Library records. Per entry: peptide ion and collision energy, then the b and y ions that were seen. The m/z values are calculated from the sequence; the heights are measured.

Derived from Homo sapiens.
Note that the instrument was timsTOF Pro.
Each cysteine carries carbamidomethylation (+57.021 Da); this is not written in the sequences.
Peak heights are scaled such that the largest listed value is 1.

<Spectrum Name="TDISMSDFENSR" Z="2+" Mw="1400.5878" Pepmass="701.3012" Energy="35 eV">
<mz>217.08 330.17 376.19 417.20 505.24 548.24 635.27 652.30 767.33 854.36 897.37 985.40 1072.44 1185.52</mz>
<intensity>0.264 0.242 0.235 0.219 0.322 0.159 0.183 0.365 0.177 0.400 0.210 0.217 1.000 0.210</intensity>
<label>"b2" "b3" "y3" "b4" "y4" "b5" "b6" "y5" "y6" "y7" "b8" "y8" "y9" "y10"</label>
</Spectrum>

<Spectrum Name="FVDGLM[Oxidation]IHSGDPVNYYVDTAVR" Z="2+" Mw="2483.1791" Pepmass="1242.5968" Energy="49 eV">
<mz>446.27 823.43 929.45 1016.49 1188.54 1468.71</mz>
<intensity>0.522 0.261 0.254 0.572 0.406 1.000</intensity>
<label>"y4" "y7" "b8" "b9" "b11" "y13"</label>
</Spectrum>

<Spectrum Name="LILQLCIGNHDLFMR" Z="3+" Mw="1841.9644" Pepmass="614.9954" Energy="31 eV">
<mz>340.26 566.31 695.88 752.36 808.91 865.45</mz>
<intensity>0.333 0.582 0.821 0.945 1.000 0.612</intensity>
<label>"b3" "y4" "b12^2+" "y12^2+" "y13^2+" "y14^2+"</label>
</Spectrum>

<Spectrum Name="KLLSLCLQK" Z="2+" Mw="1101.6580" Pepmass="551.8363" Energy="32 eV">
<mz>355.27 548.29 555.39 715.42 748.40 828.50 861.49 974.57</mz>
<intensity>0.943 0.371 0.379 0.557 1.000 0.371 0.927 0.476</intensity>
<label>"b3" "y4" "b5" "b6" "y6" "b7" "y7" "y8"</label>
</Spectrum>

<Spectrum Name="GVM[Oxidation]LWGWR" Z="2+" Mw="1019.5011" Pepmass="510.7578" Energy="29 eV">
<mz>304.13 361.20 418.22 604.30 717.38 864.42</mz>
<intensity>0.473 0.324 0.522 1.000 0.995 0.541</intensity>
<label>"b3" "y2" "y3" "y4" "y5" "y6"</label>
</Spectrum>